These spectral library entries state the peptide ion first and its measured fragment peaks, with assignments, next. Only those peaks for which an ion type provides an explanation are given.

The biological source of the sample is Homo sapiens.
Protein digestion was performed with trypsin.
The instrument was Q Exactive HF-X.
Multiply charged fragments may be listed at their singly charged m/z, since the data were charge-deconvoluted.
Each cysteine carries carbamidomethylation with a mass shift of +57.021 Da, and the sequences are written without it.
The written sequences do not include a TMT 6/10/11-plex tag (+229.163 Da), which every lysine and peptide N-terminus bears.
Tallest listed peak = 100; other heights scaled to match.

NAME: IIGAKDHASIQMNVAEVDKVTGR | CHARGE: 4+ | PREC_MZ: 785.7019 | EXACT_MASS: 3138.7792
#peak_mz	RelativeIntensity	assignment
110.072	4	imm. H
175.119	6	y1+
209.104	2	int HA
230.171	30	intact tag
232.141	2	y2+
315.260	7	a1+
333.189	3	y3+
343.255	12	b1+
432.258	2	y4+
456.340	4	b2+
789.517	33	y5+
838.449	3	y13++
887.519	3	y6-NH3+
904.545	5	y6+
941.657	3	b5+
1003.613	9	y7+
1056.685	39	b6+
1132.656	6	y8+
1165.750	5	a7+
1186.669	2	y9-NH3+
1193.744	16	b7+
1203.694	12	y9+
1236.788	3	a8+
1264.781	14	b8+
1302.763	5	y10+
1323.818	3	a9+
1333.803	10	b9-H2O+
1351.814	19	b9+
1399.778	2	y11-NH3+
1416.804	8	y11+
1436.907	6	a10+
1446.888	5	b10-H2O+
1464.900	8	b10+
1547.845	7	y12+
1564.962	4	a11+
1592.957	24	b11+
1724.000	6	b12+
1838.041	17	b13+
1876.023	7	y15+
1937.114	5	b14+
2084.119	9	y17+
2351.290	3	b18+
2684.465	6	y21+
2797.548	8	y22+
3139.802	100	p+
END
Conf.: 99%

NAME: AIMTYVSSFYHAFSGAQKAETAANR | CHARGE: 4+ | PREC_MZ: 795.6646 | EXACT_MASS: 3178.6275
#peak_mz	RelativeIntensity	assignment
110.072	100	imm. H
120.081	56	imm. F
136.076	86	imm. Y
158.093	4	y1-NH3+
175.119	22	y1+
181.109	11	int HA-CO
209.104	22	int HA
230.171	45	intact tag
272.136	6	y2-NH3+
273.135	9	int YH-CO
273.213	5	a1+
301.131	17	int YH
301.208	15	b1+
372.168	8	int YHA
414.293	20	b2+
431.237	4	y4+
545.335	22	b3+
628.370	20	b4-H2O+
646.382	50	b4+
732.368	9	y7+
781.455	6	a5+
791.435	12	b5-H2O+
809.445	64	b5+
908.514	38	b6+
977.535	16	b7-H2O+
995.547	17	b7+
1064.568	24	b8-H2O+
1082.579	10	b8+
1201.652	5	a9+
1211.637	18	b9-H2O+
1217.683	5	y9+
1229.647	8	b9+
1288.720	5	y10+
1345.744	20	y11+
1392.710	14	b10+
1432.775	39	y12+
1501.777	4	a11+
1529.771	5	b11+
1579.845	85	y13+
1600.813	4	b12+
1632.861	8	y14-H2O+
1650.882	87	y14+
1770.922	5	y15-NH3+
1787.942	51	y15+
1951.003	16	y16+
2272.141	11	y19+
3179.649	8	p+
END
Conf.: 99%